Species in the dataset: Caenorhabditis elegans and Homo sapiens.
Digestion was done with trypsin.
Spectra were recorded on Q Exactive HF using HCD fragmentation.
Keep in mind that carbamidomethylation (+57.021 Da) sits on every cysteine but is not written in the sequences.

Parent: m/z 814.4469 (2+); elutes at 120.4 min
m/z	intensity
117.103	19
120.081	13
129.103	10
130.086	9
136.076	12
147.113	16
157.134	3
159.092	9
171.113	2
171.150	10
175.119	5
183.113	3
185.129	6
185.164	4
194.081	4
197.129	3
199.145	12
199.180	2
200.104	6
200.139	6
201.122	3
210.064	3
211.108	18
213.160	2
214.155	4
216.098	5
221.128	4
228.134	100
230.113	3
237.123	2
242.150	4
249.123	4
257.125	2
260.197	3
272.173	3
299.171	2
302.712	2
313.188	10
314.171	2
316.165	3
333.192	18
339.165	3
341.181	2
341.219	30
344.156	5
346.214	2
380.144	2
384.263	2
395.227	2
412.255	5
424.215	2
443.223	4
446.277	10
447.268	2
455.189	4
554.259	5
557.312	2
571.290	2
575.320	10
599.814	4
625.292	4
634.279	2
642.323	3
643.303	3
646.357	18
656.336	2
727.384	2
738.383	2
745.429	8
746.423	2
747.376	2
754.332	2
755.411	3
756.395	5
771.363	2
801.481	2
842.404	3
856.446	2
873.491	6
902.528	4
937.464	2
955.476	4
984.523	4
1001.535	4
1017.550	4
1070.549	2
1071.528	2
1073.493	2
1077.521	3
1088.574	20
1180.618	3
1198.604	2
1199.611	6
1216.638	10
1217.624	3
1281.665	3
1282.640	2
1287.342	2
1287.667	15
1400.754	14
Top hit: VQLAQSQQVAELWK
Probability: 99%
Modified residues: none
Chemical formula: C73H118N20O22
Calculated monoisotopic mass: 1626.8730 Da
Precursor error: +3.9 ppm
Cleavages seen: 12 of 13
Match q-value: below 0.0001
Neutral mass: 1626.879 Da
Annotation: b2 at 228.134, b3 at 341.219, y9 at 1088.574, y2 at 333.192, y5 at 646.357, b2-NH3 at 211.108, y1 at 147.113, y11 at 1287.667, y12 at 1400.754, y4 at 575.320, internal-QLA at 313.188, y3 at 446.277, y1-H2O at 129.103, y10 at 1216.638, y1-NH3 at 130.086, imm W at 159.092, y6 at 745.429, a2 at 200.139, y7 at 873.491, y10-NH3 at 1199.611, internal-AQ at 200.104, internal-LA at 185.129, y13-NH3++ at 756.395, b4 at 412.255, internal-QSQ at 344.156, internal-QS at 216.098, internal-QL at 242.150, internal-SQQV at 443.223, internal-QL-CO at 214.155, y8 at 1001.535, y10-H2O++ at 599.814, y8-NH3 at 984.523, internal-LA-CO at 157.134, b7 at 755.411, y2-NH3 at 316.165, b7-NH3 at 738.383, internal-QVA at 299.171, internal-AEL at 314.171, internal-VA at 171.113, b4-NH3 at 395.227, a4 at 384.263, internal-QQ at 257.125, y4-H2O at 557.312